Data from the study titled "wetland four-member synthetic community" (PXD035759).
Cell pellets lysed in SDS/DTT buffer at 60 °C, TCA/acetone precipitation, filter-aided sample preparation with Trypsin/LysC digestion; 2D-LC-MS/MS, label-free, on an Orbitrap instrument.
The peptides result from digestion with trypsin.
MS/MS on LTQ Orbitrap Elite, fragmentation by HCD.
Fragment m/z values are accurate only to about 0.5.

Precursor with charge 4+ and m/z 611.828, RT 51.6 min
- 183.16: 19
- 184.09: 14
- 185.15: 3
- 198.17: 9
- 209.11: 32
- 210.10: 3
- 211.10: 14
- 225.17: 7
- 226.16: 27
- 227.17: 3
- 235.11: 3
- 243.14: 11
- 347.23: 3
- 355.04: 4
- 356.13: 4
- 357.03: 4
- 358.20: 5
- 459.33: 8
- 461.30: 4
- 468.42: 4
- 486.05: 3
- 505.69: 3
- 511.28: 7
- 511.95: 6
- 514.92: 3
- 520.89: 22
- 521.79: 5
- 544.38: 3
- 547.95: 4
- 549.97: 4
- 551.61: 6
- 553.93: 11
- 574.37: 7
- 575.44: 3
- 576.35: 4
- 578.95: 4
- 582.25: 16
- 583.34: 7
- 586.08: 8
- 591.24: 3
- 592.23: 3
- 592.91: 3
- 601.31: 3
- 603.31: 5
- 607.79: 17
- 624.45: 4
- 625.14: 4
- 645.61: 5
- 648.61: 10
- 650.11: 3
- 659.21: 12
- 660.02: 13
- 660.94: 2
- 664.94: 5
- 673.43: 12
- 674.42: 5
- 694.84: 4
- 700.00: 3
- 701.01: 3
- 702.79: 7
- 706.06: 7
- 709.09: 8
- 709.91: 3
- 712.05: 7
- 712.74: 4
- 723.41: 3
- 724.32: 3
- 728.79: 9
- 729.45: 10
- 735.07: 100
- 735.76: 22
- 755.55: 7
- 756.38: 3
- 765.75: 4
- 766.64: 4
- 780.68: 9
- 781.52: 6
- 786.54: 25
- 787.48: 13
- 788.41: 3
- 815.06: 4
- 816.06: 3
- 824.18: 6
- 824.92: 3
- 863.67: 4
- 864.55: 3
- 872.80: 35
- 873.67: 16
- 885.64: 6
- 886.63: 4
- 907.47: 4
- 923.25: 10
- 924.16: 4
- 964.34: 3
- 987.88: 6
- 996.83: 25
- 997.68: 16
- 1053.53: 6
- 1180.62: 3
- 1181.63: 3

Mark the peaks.
347.23 -> y3 +AEK, 461.30 -> y4 +N, 574.37 -> y5 +L, 673.43 -> y6 +V, 786.54 -> y7 +I, 885.64 -> y8 +V, 648.61 -> y12++, 706.06 -> y13++ +D, 755.55 -> y14++ +V, 872.80 -> y16++ +PH, 923.25 -> y17++ +T, 996.83 -> y18++ +F, 735.07 -> y20+++ +PI, 243.14 -> b2 +NK, 780.68 -> b14++, 520.89 -> b14+++, 553.93 -> b15+++ +V, 226.16 -> b2-NH3, 582.25 -> y16+++ or b5-H2O, 674.42 -> y6 M+1, 787.48 -> y7 M+1

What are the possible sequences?
1. NKPIFTPHVDTGDHVIVLNAEK - confident, 99%

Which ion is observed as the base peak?
At m/z 735.07: y20+++, corresponding to the last 20 residues (PIFTPHVDTGDHVIVLNAEK), charge 3+.

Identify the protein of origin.
Large ribosomal subunit protein uL13 (rplM, B8I815, Ruminiclostridium cellulolyticum), residues 40 to 61.

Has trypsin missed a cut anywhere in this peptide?
No site was missed.

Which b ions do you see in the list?
b2, b14 and b15.